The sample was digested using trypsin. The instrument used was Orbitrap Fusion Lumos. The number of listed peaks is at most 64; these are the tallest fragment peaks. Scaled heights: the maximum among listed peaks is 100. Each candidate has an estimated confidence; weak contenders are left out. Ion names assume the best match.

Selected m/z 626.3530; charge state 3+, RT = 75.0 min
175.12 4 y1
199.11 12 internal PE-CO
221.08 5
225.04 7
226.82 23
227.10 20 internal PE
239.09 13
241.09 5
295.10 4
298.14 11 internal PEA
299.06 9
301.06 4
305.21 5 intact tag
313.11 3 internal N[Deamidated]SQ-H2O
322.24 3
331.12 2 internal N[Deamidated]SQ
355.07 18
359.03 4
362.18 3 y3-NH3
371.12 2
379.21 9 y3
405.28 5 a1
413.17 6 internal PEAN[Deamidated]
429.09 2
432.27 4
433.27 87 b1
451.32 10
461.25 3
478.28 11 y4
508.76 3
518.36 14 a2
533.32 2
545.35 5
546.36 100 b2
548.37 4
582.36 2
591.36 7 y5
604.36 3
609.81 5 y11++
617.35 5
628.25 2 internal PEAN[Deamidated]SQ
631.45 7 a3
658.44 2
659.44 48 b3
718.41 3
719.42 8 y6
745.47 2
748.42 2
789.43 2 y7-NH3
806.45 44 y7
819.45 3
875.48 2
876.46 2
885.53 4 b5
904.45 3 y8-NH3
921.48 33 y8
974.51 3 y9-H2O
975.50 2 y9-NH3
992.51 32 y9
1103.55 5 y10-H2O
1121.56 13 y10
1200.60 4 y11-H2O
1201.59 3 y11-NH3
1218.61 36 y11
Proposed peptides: {"[TMTpro]-QILPEAN[Deamidated]SQIVGFR": "99%"}
PTMs: a TMTpro tag on the N-terminus and deamidation on N7
Monoisotopic mass: 1876.0379 Da
Intensity explained: 78%
Backbone bonds with an ion: 12 of 13
Neutral mass: 1876.037 Da
Order not fixed by the main ion series: G12-F13